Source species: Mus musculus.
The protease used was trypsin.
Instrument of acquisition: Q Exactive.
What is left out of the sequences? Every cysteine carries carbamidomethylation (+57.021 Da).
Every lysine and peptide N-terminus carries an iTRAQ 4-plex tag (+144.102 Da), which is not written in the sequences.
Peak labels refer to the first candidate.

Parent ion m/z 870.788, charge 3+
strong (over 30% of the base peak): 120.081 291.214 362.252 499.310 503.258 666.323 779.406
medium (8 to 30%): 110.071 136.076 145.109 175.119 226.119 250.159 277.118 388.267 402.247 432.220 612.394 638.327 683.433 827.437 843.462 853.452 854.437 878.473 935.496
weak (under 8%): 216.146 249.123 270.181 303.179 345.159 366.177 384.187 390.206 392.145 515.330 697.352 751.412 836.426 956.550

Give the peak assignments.
y1 = 291.214, y2 = 362.252, y3 = 499.310, y3++ = 250.159, y4 = 612.394, y5 = 683.433, y6 = 843.462, y7 = 956.550, b1 = 216.146, b2 = 303.179, b3 = 432.220, b4 = 503.258, b5 = 666.323, b6 = 779.406, b7 = 878.473, b8 = 935.496, a5 = 638.327, a6 = 751.412, FE-CO internal = 249.123, LVG internal = 270.181, FE internal = 277.118, LCA internal = 345.159, FED internal = 392.145, immonium H = 110.071, immonium F = 120.081, immonium Y = 136.076, cleaved tag = 145.109

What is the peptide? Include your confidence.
{"ASEAYLVGLFEDTNLCAIHAK": "high, 99%"}

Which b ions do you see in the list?
b1, b2, b3, b4, b5, b6, b7 and b8.